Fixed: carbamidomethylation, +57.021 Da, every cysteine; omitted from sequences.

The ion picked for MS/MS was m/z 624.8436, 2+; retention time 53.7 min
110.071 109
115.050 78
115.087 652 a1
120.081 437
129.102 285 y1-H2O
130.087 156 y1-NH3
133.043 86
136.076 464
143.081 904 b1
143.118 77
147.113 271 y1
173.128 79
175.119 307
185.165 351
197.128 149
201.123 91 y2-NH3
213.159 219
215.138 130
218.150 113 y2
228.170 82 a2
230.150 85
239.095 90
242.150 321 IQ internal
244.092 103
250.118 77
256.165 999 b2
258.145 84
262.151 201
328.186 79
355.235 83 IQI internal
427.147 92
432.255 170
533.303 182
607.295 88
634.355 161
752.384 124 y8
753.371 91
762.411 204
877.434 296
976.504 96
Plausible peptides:
1) (+43.01)-VIQIATSSSTAK (prob. 0.40)

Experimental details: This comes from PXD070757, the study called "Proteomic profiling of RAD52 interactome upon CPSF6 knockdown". Organism: Homo sapiens. Sample details: strain: HEK293T; material: cells; treatment: RAD52-FLAG bait; extract: anti-FLAG immunoprecipitation. The digestion used trypsin. For these measurements the instrument was Q Exactive and fragmentation was done by HCD.